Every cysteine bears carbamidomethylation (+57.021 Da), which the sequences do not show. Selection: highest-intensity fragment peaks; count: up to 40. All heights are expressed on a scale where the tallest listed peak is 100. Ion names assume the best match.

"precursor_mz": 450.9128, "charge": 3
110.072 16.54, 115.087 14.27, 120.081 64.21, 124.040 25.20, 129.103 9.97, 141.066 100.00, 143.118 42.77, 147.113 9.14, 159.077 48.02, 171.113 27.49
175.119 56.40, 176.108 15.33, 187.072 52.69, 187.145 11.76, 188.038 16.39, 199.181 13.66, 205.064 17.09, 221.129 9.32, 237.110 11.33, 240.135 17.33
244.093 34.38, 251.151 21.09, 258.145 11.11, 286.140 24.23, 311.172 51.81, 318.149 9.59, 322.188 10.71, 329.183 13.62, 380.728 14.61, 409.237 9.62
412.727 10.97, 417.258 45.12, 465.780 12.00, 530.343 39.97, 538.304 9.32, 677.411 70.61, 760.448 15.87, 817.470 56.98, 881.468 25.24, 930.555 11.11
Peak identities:
y1	175.119
y2	417.258
y3	530.343
y4	677.411
y5++	412.727
y6	881.468
b2	187.072
b3	244.093
y5-CH4SO	760.448
y5-CH4SO++	380.728
y6-CH4SO	817.470
y7-CH4SO	930.555
a2	159.077
internal GL-CO	143.118
internal GL	171.113
internal GM[Oxidation]	205.064
internal DGL	286.140
internal LGM[Oxidation]	318.149
imm. F	120.081
Candidates, best first:
* ADGLLGM[Oxidation]FLK[GG]R | 99%
Mods: oxidation on M7 and a diglycine remnant of ubiquitin on K10
Molecular formula: C59H99N17O17S
Monoisotopic mass: 1349.7126 Da
Precursor mass error: +3.0 ppm
Bonds covered: 8 of 10
Source protein: ER membrane protein complex subunit 1 (EMC1, Q8N766)
Taxon: Homo sapiens
Residues whose order the peaks leave open: A1-D2

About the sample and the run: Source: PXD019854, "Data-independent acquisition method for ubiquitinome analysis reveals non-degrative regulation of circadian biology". Source organism: Homo sapiens. The digest was prepared with trypsin. Instrument: Q Exactive; fragmentation: HCD.